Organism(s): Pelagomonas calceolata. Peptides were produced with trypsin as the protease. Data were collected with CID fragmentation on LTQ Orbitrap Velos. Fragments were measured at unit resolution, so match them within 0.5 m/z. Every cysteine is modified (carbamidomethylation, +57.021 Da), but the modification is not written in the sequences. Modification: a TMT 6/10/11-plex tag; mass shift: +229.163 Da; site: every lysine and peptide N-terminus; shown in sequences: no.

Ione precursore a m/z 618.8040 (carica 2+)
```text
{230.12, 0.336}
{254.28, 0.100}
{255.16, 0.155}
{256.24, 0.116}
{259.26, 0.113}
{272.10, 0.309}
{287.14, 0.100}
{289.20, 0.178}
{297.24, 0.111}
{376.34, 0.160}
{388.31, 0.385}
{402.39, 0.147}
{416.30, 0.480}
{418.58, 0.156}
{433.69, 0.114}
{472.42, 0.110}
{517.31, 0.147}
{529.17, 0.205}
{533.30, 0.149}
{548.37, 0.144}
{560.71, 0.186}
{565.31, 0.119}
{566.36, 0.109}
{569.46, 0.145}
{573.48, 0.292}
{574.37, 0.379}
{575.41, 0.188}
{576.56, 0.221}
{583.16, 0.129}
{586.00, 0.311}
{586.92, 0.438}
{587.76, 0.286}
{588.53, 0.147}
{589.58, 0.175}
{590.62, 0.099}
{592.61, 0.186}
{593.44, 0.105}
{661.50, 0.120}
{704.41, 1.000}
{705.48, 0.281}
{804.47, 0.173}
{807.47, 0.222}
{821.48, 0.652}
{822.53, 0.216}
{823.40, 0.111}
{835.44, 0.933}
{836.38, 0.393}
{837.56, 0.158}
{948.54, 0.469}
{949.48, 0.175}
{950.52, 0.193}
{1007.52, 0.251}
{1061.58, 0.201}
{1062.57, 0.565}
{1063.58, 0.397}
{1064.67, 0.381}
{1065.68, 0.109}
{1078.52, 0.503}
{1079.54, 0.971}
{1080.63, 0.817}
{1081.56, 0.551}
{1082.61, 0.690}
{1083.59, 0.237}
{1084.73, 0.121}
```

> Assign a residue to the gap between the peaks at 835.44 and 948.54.
gap=113.10; residue=leucine or isoleucine (L/I); residue mass=113.08

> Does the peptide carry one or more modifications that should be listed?
No, there is none to report.

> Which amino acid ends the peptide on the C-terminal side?
R (arginine).

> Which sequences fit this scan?
GECQMINR, 0.99

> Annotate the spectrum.
b4 = 704.41; b5 = 835.44; y6 = 821.48; b7 = 1062.57; b2 = 416.30; b6 = 948.54; b7 isotope = 1063.58; b5 isotope = 836.38; a2 = 388.31; b4 isotope = 705.48; a5 = 807.47; y6 isotope = 822.53; y7 = 950.52; y2 = 289.20; b6 isotope = 949.48; y4 = 533.30; y3 = 402.39; a3 = 548.37; y5 = 661.50; a1 = 259.26; b1 = 287.14

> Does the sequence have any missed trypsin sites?
There are none.

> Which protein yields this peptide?
Uncharacterized protein (PCAL00307_LOCUS22655, A0A7S4A8R9), residues 41 to 48.

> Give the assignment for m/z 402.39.
The identity of the m/z 402.39 peak is y3: the last 3 residues (INR), charge 1+.